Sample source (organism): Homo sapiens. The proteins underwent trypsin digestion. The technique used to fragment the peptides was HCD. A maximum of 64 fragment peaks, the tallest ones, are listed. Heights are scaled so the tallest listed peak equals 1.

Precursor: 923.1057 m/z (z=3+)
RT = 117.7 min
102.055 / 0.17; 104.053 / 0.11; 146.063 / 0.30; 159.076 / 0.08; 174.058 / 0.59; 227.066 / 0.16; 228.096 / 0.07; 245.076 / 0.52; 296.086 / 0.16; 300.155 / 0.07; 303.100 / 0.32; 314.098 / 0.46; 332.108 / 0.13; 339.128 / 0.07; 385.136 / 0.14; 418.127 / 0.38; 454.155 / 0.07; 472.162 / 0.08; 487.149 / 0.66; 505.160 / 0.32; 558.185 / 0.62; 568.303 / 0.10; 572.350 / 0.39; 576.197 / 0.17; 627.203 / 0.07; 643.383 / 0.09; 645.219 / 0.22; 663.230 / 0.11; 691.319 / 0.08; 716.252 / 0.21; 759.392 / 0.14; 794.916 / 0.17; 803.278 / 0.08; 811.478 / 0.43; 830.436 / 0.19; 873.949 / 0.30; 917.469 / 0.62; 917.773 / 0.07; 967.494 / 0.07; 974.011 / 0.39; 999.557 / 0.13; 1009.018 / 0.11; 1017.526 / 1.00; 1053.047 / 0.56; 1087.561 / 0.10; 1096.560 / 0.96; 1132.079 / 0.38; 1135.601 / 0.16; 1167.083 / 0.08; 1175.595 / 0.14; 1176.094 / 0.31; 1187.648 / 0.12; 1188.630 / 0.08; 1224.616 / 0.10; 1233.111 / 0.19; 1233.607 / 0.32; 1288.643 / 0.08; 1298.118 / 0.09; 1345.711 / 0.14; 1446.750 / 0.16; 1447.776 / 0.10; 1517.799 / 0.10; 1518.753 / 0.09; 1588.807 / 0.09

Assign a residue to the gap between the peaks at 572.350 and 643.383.
The residue mass of alanine (A) is 71.037, which matches the gap of 71.033.

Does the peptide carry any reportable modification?
The answer is yes: acetylation on the N-terminus.

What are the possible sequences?
(ac)-MEDSASASLSSAAATGTSTSTPAAPTARK, 99%

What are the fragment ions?
102.055 -> immonium E; 104.053 -> immonium M; 146.063 -> a1; 159.076 -> int SA; 174.058 -> b1; 227.066 -> int ED-H2O; 245.076 -> int ED; 303.100 -> b2; 314.098 -> int EDS-H2O; 332.108 -> int EDS; 418.127 -> b3; 487.149 -> b4-H2O; 505.160 -> b4; 558.185 -> b5-H2O; 572.350 -> y5; 576.197 -> b5; 643.383 -> y6; 645.219 -> b6-H2O; 663.230 -> b6; 716.252 -> b7-H2O; 759.392 -> y16^2+; 794.916 -> y17^2+; 803.278 -> b8-H2O; 811.478 -> y8; 830.436 -> y18^2+; 873.949 -> y19^2+; 917.469 -> y20^2+; 974.011 -> y21^2+; 999.557 -> y10; 1009.018 -> y22-NH3^2+; 1017.526 -> y22^2+; 1053.047 -> y23^2+; 1087.561 -> y24-H2O^2+; 1096.560 -> y24^2+; 1132.079 -> y25^2+; 1167.083 -> y26-NH3^2+; 1175.595 -> y26^2+; 1176.094 -> y26^2+ M+1; 1187.648 -> y12; 1233.111 -> y27^2+; 1233.607 -> y27^2+ M+1; 1345.711 -> y14; 1446.750 -> y15; 1517.799 -> y16

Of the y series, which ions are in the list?
y5, y6, y8, y10, y12, y14, y15, y16, y17, y18, y19, y20, y21, y22, y23, y24, y25, y26 and y27.